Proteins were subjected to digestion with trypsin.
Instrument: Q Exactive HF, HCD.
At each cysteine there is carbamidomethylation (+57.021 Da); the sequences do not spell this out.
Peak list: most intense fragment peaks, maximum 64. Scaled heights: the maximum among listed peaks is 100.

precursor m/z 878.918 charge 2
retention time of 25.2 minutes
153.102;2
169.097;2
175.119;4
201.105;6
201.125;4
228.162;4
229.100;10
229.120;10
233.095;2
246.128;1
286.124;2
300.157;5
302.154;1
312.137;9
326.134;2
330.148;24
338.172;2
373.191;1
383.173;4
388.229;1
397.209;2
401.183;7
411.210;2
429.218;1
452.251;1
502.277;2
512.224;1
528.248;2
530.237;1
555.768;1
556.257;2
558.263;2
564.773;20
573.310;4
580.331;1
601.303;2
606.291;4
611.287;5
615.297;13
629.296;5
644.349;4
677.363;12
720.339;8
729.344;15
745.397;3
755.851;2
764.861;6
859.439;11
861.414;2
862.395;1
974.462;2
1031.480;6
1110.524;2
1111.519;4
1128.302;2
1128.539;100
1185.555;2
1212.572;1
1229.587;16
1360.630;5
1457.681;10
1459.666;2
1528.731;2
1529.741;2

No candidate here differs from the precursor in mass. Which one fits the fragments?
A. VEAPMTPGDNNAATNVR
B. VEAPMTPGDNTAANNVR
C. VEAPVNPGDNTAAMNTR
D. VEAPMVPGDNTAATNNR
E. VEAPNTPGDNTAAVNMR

Answer: B
Count the b and y ions that match: 20 for A, 23 for B, 9 for C, 14 for D and 9 for E.

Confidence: 0.99
Explained peaks: 175.12 is y(1); 388.23 is y(3); 502.28 is y(4); 573.31 is y(5); 644.35 is y(6); 745.40 is y(7); 859.44 is y(8); 974.46 is y(9); 1031.48 is y(10); 1128.54 is y(11); 564.77 is y(11)++; 1229.59 is y(12); 615.30 is y(12)++; 1360.63 is y(13); 1457.68 is y(14); 729.34 is y(14)++; 1528.73 is y(15); 764.86 is y(15)++; 229.12 is b(2); 300.16 is b(3); 397.21 is b(4); 528.25 is b(5); 629.30 is b(6); 1110.52 is y(11)-H2O; 1111.52 is y(11)-NH3; 555.77 is y(11)-H2O++; 556.26 is y(11)-NH3++; 1212.57 is y(12)-NH3; 606.29 is y(12)-H2O++; 720.34 is y(14)-H2O++; 755.85 is y(15)-H2O++; 611.29 is b(6)-H2O; 201.13 is a(2); 601.30 is a(6); 169.10 is internal AP; 201.11 is internal PM-CO; 229.10 is internal PM; 233.10 is internal MT; 312.14 is internal PMT-H2O; 330.15 is internal PMT; 401.18 is internal APMT; 1529.74 is y(15) M+1